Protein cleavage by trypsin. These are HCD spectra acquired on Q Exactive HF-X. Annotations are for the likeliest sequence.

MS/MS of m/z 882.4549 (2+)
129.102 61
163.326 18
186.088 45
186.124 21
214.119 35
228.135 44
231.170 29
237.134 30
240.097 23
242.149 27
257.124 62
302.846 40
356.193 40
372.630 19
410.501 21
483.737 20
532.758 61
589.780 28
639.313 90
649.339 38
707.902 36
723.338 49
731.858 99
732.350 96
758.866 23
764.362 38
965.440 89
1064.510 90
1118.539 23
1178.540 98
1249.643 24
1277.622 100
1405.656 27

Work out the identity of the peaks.
186.088 internal-QG; 186.124 internal-NV-CO; 214.119 internal-NV; 228.135 internal-VQ; 231.170 y2; 237.134 b2; 257.124 internal-QGA; 356.193 internal-VQGA; 532.758 b10++; 589.780 b11++; 639.313 b12++; 649.339 b6; 723.338 b14-NH3++; 731.858 b14++; 758.866 b15-NH3++; 764.362 b7; 965.440 b9; 1064.510 b10; 1178.540 b11; 1277.622 b12; 1405.656 b13

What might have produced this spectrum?
HVQNGLDSNVNVQGAVL, confident

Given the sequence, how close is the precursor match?
Calculation gives m/z 882.4554, hence an error of -0.5 ppm.

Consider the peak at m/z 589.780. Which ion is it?
mz=589.780; ion=b11++; description=the first 11 residues (HVQNGLDSNVN), charge 2+

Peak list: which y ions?
y2.